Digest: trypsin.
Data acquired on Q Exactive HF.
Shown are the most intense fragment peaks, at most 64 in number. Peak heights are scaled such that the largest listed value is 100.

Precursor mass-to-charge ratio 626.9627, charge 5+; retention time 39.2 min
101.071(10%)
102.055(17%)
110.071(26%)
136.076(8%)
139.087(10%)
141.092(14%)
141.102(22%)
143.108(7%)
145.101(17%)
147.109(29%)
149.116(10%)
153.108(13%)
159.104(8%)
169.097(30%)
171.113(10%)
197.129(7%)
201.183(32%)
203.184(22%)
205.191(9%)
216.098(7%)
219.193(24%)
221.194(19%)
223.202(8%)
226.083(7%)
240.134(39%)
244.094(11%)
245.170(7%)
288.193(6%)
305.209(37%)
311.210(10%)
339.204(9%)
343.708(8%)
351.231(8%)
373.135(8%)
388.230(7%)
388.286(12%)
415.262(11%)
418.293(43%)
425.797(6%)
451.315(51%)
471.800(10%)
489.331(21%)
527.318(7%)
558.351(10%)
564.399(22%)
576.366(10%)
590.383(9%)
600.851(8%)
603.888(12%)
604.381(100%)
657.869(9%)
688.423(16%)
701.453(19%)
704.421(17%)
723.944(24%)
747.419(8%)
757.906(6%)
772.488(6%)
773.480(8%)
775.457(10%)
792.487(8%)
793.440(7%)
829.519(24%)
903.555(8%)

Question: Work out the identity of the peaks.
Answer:
  451.315 y1 +K(itraq8)
  564.399 y2 +I
  701.453 y3 +H
  351.231 y3++
  772.488 y4 +A
  829.519 y5 +G
  415.262 y5++
  471.800 y6++ +I
  600.851 y8++ +EE
  657.869 y9++ +N
  757.906 y11++ +AE
  418.293 b1 +(itraq8)-L
  489.331 b2 +A
  576.366 b3 +S
  704.421 b4 +Q
  775.457 b5 +A
  604.381 b6++ +K(itraq8)
  688.423 b8++ +PA
  723.944 b9++ +A
  773.480 b10++ +V
  527.318 y7-H2O++
  558.351 b3-H2O
  141.102 int PA-CO
  169.097 int PA
  171.113 int AV
  216.098 int SQ
  226.083 int EN-H2O
  240.134 int PAA
  244.094 int EN
  339.204 int PAAV
  373.135 int ENE
  101.071 imm Q
  102.055 imm E
  110.071 imm H
  305.209 cleaved tag

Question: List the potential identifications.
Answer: (itraq8)-LASQAK(itraq8)PAAVAAENEEIGAHIK(itraq8) (confident, 99%)